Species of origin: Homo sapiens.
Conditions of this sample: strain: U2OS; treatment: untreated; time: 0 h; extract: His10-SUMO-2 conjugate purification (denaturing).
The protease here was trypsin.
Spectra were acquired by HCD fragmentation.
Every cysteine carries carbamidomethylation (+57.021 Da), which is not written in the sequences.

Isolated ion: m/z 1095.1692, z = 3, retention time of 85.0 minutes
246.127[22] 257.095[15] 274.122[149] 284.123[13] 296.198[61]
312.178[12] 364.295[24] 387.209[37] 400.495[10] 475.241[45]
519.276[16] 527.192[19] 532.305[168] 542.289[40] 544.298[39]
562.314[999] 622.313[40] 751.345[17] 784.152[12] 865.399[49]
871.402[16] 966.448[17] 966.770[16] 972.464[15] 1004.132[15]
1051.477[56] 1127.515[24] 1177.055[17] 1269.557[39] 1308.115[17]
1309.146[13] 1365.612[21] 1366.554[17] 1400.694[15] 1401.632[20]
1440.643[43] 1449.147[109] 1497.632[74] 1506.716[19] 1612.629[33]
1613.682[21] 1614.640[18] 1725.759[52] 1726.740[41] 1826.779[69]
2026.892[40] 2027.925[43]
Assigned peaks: 312.178 y2 +HR; 475.241 y3 +Y; 622.313 y4 +F; 751.345 y5 +E; 865.399 y6 +N; 1051.477 y7 +W; 1269.557 y9 +SM; 1497.632 y11 +NN; 1612.629 y12 +D; 1725.759 y13 +L; 1826.779 y14 +T; 2026.892 y16 +TV; 1127.515 y19^2 +GGI; 1177.055 y20^2 +V; 1449.147 y25^2; 1004.132 y26^3 +L; 274.122 b2 +IC; 387.209 b3 +L; 1366.554 y10-NH3; 1440.643 y25-NH3^2; 246.127 a2; 284.123 PAD internal
Peptide: ICLPADCTVGGITVTLDNNSMWNEFYHR (prob. 99%)
Modified residues: only the fixed ones
Molecular formula: C142H215N39O45S3
Theoretical neutral mass: 3282.4896 Da
Error: -1.2 ppm
Cleavages seen: 16 of 27
Protein: MAX gene-associated protein (MGA, Q8IWI9)
Protein positions: 64-91
Organism: Homo sapiens
Measured neutral mass: 3282.486 Da
Residues whose order the peaks leave open: I1-C2, P4-T8, G10-I12, T13-V14, S20-M21, H27-R28